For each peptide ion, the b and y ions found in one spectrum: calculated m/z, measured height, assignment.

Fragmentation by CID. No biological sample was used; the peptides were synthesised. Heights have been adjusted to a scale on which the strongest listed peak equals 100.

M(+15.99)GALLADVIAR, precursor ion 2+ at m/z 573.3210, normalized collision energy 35
175.119/3% y1+
205.064/21% b2+
246.156/9% y2+
276.101/37% b3+
322.690/1% y6++
359.240/13% y3+
379.232/3% y7++
389.185/26% b4+
435.774/2% y8++
458.309/22% y4+
471.293/7% y9++
499.803/21% y10++
502.269/55% b5+
644.373/100% y6+
688.333/6% b7+
757.457/87% y7+
787.402/8% b8+
870.541/76% y8+
900.486/8% b9+
941.578/7% y9+
971.523/5% b10+
998.599/5% y10+

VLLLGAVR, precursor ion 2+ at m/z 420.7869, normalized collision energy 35
175.119/3% y1+
213.160/43% b2+
274.187/3% y2+
314.711/9% y6++
326.244/35% b3+
345.224/5% y3+
371.253/2% y7++
402.246/69% y4+
439.328/27% b4+
496.349/4% b5+
515.330/40% y5+
567.386/2% b6+
628.414/100% y6+
666.455/2% b7+
741.498/3% y7+

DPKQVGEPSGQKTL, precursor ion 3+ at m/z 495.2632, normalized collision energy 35
341.182/1% b3+
365.708/68% y7++
377.690/59% b7++
430.230/4% y8++
458.740/9% y9++
469.241/10% b4+
498.243/7% b10++
546.325/16% y5+
562.273/6% b11++
568.309/16% b5+
625.330/9% b6+
626.320/14% b12++
633.357/13% y6+
636.351/3% y12++
676.844/20% b13++
730.409/41% y7+
754.373/100% b7+

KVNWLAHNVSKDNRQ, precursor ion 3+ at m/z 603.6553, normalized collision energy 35
228.171/2% b2+
303.178/1% y2+
330.675/3% y5++
342.214/2% b3+
374.191/4% y6++
417.220/47% y3+
423.725/2% y7++
425.240/6% b7++
480.746/14% y8++
482.262/25% b8++
528.293/8% b4+
532.247/40% y4+
549.276/17% y9++
575.312/10% b10++
584.794/26% y10++
639.359/8% b11++
641.377/26% b5+
660.342/11% y5+
696.873/36% b12++
712.414/10% b6+
734.376/28% y12++
747.374/48% y6+
753.894/2% b13++
791.398/100% y13++
831.945/41% b14++
840.932/89% y14++
846.443/21% y7+
849.473/10% b7+
960.486/8% y8+
963.516/2% b8+
1062.584/3% b9+
1097.545/3% y9+
1149.616/1% b10+
1168.582/2% y10+